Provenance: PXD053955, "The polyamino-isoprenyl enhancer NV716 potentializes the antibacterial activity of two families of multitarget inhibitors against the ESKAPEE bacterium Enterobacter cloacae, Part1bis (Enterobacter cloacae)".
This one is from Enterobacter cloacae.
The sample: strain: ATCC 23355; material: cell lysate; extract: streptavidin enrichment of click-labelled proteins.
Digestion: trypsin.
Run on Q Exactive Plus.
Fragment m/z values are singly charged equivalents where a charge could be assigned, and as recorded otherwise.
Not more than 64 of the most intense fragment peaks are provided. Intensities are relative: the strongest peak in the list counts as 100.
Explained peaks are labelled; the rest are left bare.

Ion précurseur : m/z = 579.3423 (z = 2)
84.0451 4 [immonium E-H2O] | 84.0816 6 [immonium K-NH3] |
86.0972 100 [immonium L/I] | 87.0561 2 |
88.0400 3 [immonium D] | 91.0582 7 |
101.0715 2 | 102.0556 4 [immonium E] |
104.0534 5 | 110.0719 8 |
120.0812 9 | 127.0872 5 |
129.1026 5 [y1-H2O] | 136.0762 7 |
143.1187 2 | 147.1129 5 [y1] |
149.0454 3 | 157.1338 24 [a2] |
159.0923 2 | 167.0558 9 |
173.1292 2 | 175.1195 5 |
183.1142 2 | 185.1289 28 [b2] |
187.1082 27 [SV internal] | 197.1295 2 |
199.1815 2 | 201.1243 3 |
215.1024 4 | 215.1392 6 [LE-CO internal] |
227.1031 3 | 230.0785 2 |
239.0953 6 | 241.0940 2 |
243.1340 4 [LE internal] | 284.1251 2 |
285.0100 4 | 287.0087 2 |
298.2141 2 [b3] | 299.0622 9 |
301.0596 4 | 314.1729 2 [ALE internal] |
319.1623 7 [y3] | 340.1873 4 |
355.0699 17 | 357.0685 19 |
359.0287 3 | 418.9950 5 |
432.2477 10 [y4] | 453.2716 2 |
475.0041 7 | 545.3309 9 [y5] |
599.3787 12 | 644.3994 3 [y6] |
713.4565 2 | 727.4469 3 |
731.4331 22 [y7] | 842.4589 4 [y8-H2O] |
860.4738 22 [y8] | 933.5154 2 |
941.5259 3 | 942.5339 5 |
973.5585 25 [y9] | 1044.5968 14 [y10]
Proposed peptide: IALESVLLGDK
Est. probability: 99%
Cleavages seen: 9 of 10
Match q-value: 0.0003
Precursor neutral mass: 1156.670 Da
Residues the ladder does not order: G9-D10